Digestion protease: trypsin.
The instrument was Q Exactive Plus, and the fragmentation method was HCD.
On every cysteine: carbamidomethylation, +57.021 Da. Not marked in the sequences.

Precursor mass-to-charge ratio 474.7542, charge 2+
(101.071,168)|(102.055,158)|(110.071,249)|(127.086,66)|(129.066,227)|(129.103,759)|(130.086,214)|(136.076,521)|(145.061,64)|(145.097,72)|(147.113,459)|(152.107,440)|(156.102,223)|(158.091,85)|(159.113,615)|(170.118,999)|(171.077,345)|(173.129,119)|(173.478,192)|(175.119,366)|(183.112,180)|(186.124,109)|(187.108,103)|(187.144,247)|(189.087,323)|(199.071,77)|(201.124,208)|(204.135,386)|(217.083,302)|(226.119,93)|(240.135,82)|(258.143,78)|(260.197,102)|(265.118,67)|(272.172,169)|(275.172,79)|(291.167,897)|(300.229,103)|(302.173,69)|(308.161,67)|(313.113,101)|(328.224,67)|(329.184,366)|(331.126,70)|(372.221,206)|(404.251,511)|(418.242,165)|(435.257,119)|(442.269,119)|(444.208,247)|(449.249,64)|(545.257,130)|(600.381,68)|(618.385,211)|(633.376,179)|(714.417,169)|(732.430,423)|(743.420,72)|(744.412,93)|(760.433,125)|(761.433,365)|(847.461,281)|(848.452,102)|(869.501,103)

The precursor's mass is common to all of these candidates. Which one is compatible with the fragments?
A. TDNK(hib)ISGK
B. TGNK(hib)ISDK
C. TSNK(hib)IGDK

Option A: TDNK(hib)ISGK. b and y ions matched in the spectrum: 10 for A, 2 for B and 4 for C.

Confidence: 0.90
Peak assignments: 129.103 = y1-H2O, 130.086 = y1-NH3, 147.113 = y1, 186.124 = y2-H2O, 187.108 = y2-NH3, 189.087 = a2, 199.071 = b2-H2O, 204.135 = y2, 217.083 = b2, 240.135 = int(ISG-H2O), 258.143 = int(ISG), 291.167 = y3, 313.113 = b3-H2O, 331.126 = b3, 404.251 = y4, 442.269 = int(NK(hib)I), 444.208 = int(DNK(hib)), 545.257 = b4, 618.385 = y5, 714.417 = y6-H2O, 732.430 = y6, 847.461 = y7